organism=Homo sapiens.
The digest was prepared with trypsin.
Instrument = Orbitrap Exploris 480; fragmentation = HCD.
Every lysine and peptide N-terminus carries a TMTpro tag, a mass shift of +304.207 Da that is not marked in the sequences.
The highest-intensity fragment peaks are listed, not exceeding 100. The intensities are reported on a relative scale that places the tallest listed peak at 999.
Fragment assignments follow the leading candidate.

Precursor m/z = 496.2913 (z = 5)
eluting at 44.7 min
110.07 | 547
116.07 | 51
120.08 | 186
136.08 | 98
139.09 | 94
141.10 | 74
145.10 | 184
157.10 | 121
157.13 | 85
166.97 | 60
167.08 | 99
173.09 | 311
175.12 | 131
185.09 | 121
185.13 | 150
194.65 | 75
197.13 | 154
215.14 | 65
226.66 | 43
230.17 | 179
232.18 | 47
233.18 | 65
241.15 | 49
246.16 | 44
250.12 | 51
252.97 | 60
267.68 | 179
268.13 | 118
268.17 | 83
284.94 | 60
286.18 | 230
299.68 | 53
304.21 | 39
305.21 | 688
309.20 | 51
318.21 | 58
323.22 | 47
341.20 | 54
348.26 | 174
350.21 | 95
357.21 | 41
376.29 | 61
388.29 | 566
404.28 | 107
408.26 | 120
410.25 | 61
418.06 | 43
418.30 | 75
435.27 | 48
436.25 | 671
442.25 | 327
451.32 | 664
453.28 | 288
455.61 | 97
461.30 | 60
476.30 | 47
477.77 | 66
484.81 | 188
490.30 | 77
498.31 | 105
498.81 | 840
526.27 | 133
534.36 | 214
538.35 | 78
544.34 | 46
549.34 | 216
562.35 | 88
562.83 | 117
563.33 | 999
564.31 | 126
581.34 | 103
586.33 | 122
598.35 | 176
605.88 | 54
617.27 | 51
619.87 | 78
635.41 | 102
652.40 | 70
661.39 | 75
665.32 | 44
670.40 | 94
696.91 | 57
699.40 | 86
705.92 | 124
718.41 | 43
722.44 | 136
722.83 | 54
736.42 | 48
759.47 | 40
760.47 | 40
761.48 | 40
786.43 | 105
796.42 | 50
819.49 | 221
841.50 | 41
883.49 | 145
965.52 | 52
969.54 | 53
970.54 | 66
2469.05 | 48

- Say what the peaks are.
  y1 +K = 451.32, y2 +M[+15.9949] = 598.35, y2^2+ = 299.68, y3 +T = 699.40, y3^2+ = 350.21, y4 +S = 786.43, y5 +P = 883.49, y5^2+ = 442.25, y6^2+ +A = 477.77, b1 +M = 436.25, b2 +Q = 564.31, b3^2+ +K = 498.81, b4^2+ +E = 563.33, b5^2+ +I = 619.87, b6^2+ +T = 670.40, b7^2+ +A = 705.92, y2-64 = 534.36, y2-64^2+ = 267.68, y3-64 = 635.41, y3-64^2+ = 318.21, y3-18^2+ = 341.20, y4-64 = 722.44, y5-64 = 819.49, y5-64^2+ = 410.25, b3-17^2+ = 490.30, b6-18^2+ = 661.39, b7-18^2+ = 696.91, a1 = 408.26, internal ITA-18 = 268.17, internal ITA = 286.18, internal TALA = 357.21, tag ion = 305.21

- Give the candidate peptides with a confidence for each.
  MQKEITALAPSTM[+15.9949]K
Match probability: 0.99

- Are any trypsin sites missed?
  1, on the C-terminal side of K3.